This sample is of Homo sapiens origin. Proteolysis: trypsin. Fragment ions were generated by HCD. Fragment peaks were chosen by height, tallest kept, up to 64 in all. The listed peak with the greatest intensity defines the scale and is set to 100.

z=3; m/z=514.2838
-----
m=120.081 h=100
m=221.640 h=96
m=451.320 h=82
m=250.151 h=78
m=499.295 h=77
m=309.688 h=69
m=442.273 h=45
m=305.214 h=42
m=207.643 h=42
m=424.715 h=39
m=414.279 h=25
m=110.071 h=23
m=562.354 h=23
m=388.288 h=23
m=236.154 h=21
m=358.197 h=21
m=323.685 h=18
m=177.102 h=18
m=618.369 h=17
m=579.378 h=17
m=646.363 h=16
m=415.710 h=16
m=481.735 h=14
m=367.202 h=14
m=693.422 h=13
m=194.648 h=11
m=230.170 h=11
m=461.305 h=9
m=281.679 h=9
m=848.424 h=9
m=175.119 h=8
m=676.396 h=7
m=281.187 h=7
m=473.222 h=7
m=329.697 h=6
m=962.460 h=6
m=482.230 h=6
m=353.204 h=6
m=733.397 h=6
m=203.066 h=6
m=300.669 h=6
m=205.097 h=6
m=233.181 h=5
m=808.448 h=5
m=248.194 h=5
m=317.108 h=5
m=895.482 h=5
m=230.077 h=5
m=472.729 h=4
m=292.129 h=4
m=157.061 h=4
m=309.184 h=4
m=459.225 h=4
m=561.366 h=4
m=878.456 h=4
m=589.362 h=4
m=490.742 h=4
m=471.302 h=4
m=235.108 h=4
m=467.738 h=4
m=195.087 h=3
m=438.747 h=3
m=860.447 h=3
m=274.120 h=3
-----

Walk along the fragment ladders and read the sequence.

The 3+ precursor ion, m/z 514.2838, has neutral mass 1539.830 Da.

y series read C-terminus first; origin at water plus a proton (19.018):
y1 451.320: +432.302 = K(+304.21)
y2 579.378: +128.058 = Q
y3 693.422: +114.044 = N
y4 808.448: +115.026 = D
y5 895.482: +87.034 = S
From: last y ion; to: whole peptide (MH+); difference: 645.35 = a gap (residues unknown)

Beginning at a proton (1.007), read the b ions from the N-terminus:
b1 442.273: +441.266 = H with the terminal +304.21
b2 499.295: +57.022 = G
b3 646.363: +147.068 = F
b4 733.397: +87.034 = S
b5 848.424: +115.027 = D
b6 962.460: +114.036 = N
Subtracting water and the last b ion from MH+: 560.37 = perhaps K(+304.21) + Q (order unknown)

Record: peptide (tmtpro)-HGFSDNQK(tmtpro), matched; mass 1539.829 Da, calculated.

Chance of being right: 99%
Marked peaks: y1 = 451.320, y2 = 579.378, y3 = 693.422, y4 = 808.448, y5 = 895.482, b1 = 442.273, b1^2+ = 221.640, b2 = 499.295, b2^2+ = 250.151, b3 = 646.363, b3^2+ = 323.685, b4 = 733.397, b4^2+ = 367.202, b5 = 848.424, b5^2+ = 424.715, b6 = 962.460, b6^2+ = 481.735, y2-H2O = 561.366, y2-NH3 = 562.354, y2-NH3^2+ = 281.679, y3-NH3 = 676.396, y5-NH3 = 878.456, b4-H2O^2+ = 358.197, b5-H2O^2+ = 415.710, b6-H2O^2+ = 472.729, b6-NH3^2+ = 473.222, a1 = 414.279, a2 = 471.302, a3 = 618.369, internal GF-CO = 177.102, internal SD = 203.066, internal GF = 205.097, internal DN = 230.077, internal FS = 235.108, internal GFS-H2O = 274.120, internal GFS = 292.129, internal SDN = 317.108, imm. H = 110.071, imm. F = 120.081, tag ion = 305.214